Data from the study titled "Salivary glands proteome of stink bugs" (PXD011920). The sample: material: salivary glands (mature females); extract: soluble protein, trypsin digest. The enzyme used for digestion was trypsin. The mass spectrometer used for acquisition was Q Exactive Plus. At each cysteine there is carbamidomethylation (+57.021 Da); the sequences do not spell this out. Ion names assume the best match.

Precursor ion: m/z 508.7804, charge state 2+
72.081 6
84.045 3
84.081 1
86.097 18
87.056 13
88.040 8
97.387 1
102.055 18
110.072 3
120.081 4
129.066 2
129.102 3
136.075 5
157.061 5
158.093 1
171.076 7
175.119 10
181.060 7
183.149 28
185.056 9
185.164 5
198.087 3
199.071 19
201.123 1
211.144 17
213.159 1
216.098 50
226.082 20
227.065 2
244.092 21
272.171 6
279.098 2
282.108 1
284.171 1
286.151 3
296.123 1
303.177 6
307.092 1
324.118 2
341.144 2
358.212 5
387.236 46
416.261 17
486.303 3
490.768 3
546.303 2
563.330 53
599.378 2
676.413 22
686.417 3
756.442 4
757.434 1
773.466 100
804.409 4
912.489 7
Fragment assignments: {"y6": 773.47, "y4": 563.33, "a2": 216.10, "y6++": 387.24, "PL-CO internal": 183.15, "y5": 676.41, "b2": 244.09, "b2-H2O": 226.08, "imm E": 102.06, "imm L/I": 86.10, "y3": 416.26, "PL internal": 211.14, "a1": 87.06, "y1": 175.12, "y2": 303.18, "PLF internal": 358.21, "imm F": 120.08, "y6-NH3": 756.44, "y2-NH3": 286.15, "imm E-H2O": 84.05, "y4-NH3": 546.30, "b3": 341.14, "b3-NH3": 324.12, "b2-NH3": 227.07, "y1-NH3": 158.09}
Peptide call: NEPLFLQR
Estimated confidence: 99%
Also possible: -
Elemental formula: C46H73N13O13; Calculated mass: 1015.5451 Da; Error: +1.1 ppm; Matched intensity: 79%; Measured neutral mass: 1015.546 Da